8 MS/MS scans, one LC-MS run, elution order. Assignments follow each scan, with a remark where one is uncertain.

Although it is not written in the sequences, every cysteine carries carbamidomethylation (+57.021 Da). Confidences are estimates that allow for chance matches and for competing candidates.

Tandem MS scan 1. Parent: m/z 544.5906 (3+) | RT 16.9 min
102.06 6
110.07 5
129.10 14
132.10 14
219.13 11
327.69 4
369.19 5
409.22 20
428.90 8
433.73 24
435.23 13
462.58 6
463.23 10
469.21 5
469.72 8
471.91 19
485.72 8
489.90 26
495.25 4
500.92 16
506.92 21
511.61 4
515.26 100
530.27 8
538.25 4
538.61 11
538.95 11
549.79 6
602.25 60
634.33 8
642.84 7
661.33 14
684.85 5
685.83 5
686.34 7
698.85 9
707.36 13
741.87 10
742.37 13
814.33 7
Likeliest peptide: NESRDPDRPPERY selected as M+1
Certainty: strong
Modified residues: none; Bond coverage: 4 of 12; Organism: Homo sapiens; Order not fixed by the main ion series: N1-E2, S3-D5, P6-D7, P9-Y13
What each peak is: 661.33 is y(5) | 409.22 is y(6)^2 | 515.26 is y(8)^2 | 463.23 is y(11)^3 | 602.25 is b(5) | 814.33 is b(7) | 485.72 is b(8)^2 | 685.83 is y(11)-17^2 | 469.21 is b(4)-18 | 538.25 is precursor-18^3 | 369.19 is internal RDP | 102.06 is E immonium

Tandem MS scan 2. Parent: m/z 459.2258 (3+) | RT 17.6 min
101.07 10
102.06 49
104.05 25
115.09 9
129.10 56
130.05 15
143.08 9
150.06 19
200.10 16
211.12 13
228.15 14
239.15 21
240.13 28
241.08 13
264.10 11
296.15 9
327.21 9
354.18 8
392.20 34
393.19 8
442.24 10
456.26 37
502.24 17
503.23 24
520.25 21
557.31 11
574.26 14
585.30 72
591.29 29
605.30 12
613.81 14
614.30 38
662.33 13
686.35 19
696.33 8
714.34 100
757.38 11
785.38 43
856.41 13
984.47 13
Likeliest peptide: ARVEEEAAQKNM
Certainty: very strong
Modified residues: none; Bond coverage: 10 of 11; Organism: Homo sapiens; Order not fixed by the main ion series: A1-R2
What each peak is: 150.06 is y(1) | 264.10 is y(2) | 392.20 is y(3) | 520.25 is y(4) | 591.29 is y(5) | 296.15 is y(5)^2 | 662.33 is y(6) | 228.15 is b(2) | 327.21 is b(3) | 456.26 is b(4) | 585.30 is b(5) | 714.34 is b(6) | 785.38 is b(7) | 393.19 is b(7)^2 | 856.41 is b(8) | 984.47 is b(9) | 613.81 is b(11)^2 | 502.24 is y(4)-18 | 503.23 is y(4)-17 | 574.26 is y(5)-17 | 211.12 is b(2)-17 | 696.33 is b(6)-18 | 605.30 is b(11)-17^2 | 557.31 is a(5) | 686.35 is a(6) | 757.38 is a(7) | 115.09 is internal AA-28 | 143.08 is internal AA | 200.10 is internal AQ | 442.24 is internal AQKN | 101.07 is Q immonium | 102.06 is E immonium | 104.05 is M immonium

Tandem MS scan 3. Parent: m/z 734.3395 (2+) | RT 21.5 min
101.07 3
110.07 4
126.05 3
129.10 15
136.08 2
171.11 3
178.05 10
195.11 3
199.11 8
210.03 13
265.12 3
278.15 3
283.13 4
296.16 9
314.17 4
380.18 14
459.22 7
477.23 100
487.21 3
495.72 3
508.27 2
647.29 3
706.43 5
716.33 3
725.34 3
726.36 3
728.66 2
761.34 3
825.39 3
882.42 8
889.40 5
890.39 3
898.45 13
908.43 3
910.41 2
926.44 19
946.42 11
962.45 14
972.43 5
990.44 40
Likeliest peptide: NRM(ox)QTNQTPPTY selected as M+1
Certainty: very strong
Modified residues: oxidation on M3; Bond coverage: 6 of 11; Organism: Homo sapiens; Order not fixed by the main ion series: N1-T5, T11-Y12
What each peak is: 283.13 is y(2) | 380.18 is y(3) | 477.23 is y(4) | 647.29 is b(5) | 761.34 is b(6) | 889.40 is b(7) | 990.44 is b(8) | 495.72 is b(8)^2 | 265.12 is y(2)-18 | 459.22 is y(4)-18 | 926.44 is b(8)-64 | 972.43 is b(8)-18 | 487.21 is b(8)-17^2 | 962.45 is a(8) | 171.11 is internal TP-28 | 195.11 is internal PP | 199.11 is internal TP | 278.15 is internal TPP-18 | 296.16 is internal TPP | 101.07 is Q immonium | 136.08 is Y immonium

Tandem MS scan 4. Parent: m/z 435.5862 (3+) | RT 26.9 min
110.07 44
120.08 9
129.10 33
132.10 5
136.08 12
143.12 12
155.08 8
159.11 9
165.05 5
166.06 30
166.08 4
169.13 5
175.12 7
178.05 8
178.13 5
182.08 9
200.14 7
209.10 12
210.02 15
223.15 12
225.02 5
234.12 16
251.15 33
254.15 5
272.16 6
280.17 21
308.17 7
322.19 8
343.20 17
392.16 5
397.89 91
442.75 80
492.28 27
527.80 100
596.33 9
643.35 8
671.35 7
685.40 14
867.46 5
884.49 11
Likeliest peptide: IHAVPVEERVR
Certainty: very strong
Modified residues: none; Bond coverage: 6 of 10; Organism: Homo sapiens; Order not fixed by the main ion series: P5-E7, E8-V10
What each peak is: 175.12 is y(1) | 280.17 is y(4)^2 | 884.49 is y(7) | 442.75 is y(7)^2 | 492.28 is y(8)^2 | 527.80 is y(9)^2 | 596.33 is y(10)^2 | 397.89 is y(10)^3 | 251.15 is b(2) | 322.19 is b(3) | 671.35 is y(5)-17 | 867.46 is y(7)-17 | 223.15 is a(2) | 209.10 is internal HA | 308.17 is internal HAV | 110.07 is H immonium

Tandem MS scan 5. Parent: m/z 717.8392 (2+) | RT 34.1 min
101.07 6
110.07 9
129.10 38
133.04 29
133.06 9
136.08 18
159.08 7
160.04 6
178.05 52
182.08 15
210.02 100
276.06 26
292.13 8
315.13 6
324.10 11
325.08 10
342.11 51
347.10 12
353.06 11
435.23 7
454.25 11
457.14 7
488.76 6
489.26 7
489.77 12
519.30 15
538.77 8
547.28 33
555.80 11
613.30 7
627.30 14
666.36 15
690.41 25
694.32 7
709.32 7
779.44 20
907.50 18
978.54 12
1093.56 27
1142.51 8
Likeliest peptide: TGIKHELQAN(deam)CY
Certainty: very strong
Modified residues: deamidation on N10; Bond coverage: 7 of 11; Organism: Homo sapiens; Order not fixed by the main ion series: T1-G2, I3-E6
What each peak is: 182.08 is y(1) | 342.11 is y(2) | 457.14 is y(3) | 159.08 is b(2) | 666.36 is b(6) | 779.44 is b(7) | 907.50 is b(8) | 454.25 is b(8)^2 | 978.54 is b(9) | 489.77 is b(9)^2 | 1093.56 is b(10) | 547.28 is b(10)^2 | 627.30 is b(11)^2 | 324.10 is y(2)-18 | 519.30 is b(5)-18 | 538.77 is b(10)-17^2 | 709.32 is precursor-17^2 | 276.06 is internal N(deam)C | 315.13 is internal QAN(deam) | 347.10 is internal AN(deam)C | 101.07 is Q immonium | 110.07 is H immonium | 133.04 is C(cam) immonium | 136.08 is Y immonium

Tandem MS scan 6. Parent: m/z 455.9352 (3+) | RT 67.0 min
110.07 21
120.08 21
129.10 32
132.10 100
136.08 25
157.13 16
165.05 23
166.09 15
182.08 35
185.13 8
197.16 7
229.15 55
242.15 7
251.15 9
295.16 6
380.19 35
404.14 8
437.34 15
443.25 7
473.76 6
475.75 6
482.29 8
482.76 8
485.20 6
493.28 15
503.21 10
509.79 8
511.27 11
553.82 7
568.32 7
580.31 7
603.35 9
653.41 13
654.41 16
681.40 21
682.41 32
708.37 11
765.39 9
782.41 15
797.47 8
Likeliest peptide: LEHLSGAGKAIGVL selected as M+1
Certainty: very strong
Modified residues: none; Bond coverage: 7 of 13; Organism: Homo sapiens; Order not fixed by the main ion series: L1-H3, G6-A7, K9-A10, I11-V13
What each peak is: 132.10 is y(1) | 380.19 is b(3) | 493.28 is b(4) | 580.31 is b(5) | 708.37 is b(7) | 765.39 is b(8) | 482.76 is b(10)^2 | 473.76 is b(10)-18^2 | 242.15 is internal AIG | 110.07 is H immonium

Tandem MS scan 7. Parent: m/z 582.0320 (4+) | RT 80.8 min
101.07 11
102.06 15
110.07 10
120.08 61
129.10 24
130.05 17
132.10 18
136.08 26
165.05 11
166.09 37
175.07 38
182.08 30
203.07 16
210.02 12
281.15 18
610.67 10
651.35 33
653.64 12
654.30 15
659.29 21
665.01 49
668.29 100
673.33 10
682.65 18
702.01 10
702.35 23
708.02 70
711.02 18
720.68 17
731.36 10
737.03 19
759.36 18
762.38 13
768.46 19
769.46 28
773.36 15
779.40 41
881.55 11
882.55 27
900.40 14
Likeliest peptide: DSEYERMGRGPGPLQERSLF selected as M+1
Certainty: strong
Modified residues: none; Bond coverage: 9 of 19; Organism: Homo sapiens; Order not fixed by the main ion series: Y4-G12, P13-L14, E16-R17
What each peak is: 166.09 is y(1) | 651.35 is y(5) | 779.40 is y(6) | 665.01 is y(17)^3 | 708.02 is y(18)^3 | 737.03 is y(19)^3 | 203.07 is b(2) | 668.29 is b(12)^2 | 773.36 is b(14)^2 | 653.64 is b(17)^3 | 682.65 is b(18)^3 | 762.38 is y(6)-17 | 659.29 is b(12)-18^2 | 175.07 is a(2) | 101.07 is Q immonium | 102.06 is E immonium | 120.08 is F immonium | 136.08 is Y immonium

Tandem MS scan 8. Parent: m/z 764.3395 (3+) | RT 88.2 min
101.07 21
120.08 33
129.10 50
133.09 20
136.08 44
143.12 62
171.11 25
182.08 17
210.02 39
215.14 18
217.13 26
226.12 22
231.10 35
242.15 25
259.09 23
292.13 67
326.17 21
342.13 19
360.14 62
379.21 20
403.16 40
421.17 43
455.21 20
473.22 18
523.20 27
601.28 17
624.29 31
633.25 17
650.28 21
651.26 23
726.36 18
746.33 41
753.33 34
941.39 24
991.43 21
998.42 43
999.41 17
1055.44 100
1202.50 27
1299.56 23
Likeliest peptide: GINKMGGM(ox)EGPFGGGMENMGRF selected as M+1
Certainty: weak
Other possibilities: GINKM(ox)GGMEGPFGGGMENMGRF selected as M+1 - very weak
The site of the modification is ambiguous.
Organism: Homo sapiens
What each peak is under the best match: 379.21 is y(3) | 624.29 is y(5) | 753.33 is y(6) | 941.39 is y(8) | 998.42 is y(9) | 1055.44 is y(10) | 1202.50 is y(11) | 1299.56 is y(12) | 650.28 is y(12)^2 | 171.11 is b(2) | 991.43 is b(10) | 143.12 is a(2) | 120.08 is F immonium

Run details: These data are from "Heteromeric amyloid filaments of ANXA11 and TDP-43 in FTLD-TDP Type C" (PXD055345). Derived from Homo sapiens. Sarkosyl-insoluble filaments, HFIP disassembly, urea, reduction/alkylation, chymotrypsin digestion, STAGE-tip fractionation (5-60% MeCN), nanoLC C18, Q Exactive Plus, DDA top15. Conditions of this sample: material: prefrontal cortex, sarkosyl-insoluble filament extract; clinical group: FTLD-TDP type C; extract: sarkosyl-insoluble, chymotrypsin digest; fraction: 1. The peptides come from proteins digested with chymotrypsin. Tandem mass spectra were obtained on Q Exactive Plus by means of HCD fragmentation.